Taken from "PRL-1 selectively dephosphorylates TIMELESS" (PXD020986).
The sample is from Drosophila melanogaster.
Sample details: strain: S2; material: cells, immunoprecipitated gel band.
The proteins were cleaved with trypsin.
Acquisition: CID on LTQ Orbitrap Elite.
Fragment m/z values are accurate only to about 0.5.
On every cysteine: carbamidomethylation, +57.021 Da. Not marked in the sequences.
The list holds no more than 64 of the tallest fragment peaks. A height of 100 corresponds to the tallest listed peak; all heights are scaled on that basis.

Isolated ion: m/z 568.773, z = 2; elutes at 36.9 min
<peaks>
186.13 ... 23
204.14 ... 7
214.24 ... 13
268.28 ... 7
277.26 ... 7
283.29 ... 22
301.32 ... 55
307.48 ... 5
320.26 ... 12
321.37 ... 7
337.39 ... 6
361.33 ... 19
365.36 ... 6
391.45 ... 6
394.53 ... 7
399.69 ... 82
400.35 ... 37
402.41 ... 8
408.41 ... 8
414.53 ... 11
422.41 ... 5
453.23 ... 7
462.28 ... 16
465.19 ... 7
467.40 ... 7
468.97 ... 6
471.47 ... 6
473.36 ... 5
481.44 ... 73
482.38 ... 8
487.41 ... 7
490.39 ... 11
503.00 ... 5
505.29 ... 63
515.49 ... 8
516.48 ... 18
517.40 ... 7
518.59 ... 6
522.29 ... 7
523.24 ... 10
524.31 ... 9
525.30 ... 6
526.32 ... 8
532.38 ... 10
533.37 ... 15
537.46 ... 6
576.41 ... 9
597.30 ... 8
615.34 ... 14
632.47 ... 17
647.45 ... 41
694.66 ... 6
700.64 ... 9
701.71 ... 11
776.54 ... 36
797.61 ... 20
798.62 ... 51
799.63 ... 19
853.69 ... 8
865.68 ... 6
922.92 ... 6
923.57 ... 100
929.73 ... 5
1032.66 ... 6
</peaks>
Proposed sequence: NVFEAAPTCK (confidence 0.99)
Modified residues: only the fixed ones; Chemical formula: C49H77N13O16S; Theoretical neutral mass: 1135.5332 Da; Intensity explained: 38%; Bonds covered: 6 of 9; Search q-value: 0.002; Protein: Period circadian protein (per, P07663); Residues: 503-512; Organism: Drosophila melanogaster; Observed mass: 1135.531 Da
Identified fragments:
186.13 a2
214.24 b2
361.33 b3
408.41 y3
462.28 a4 or y8^2
473.36 b4-NH3
487.41 y4-H2O
490.39 b4
505.29 y4
533.37 a5
576.41 y5
615.34 b6-NH3
632.47 b6
647.45 y6
776.54 y7
923.57 y8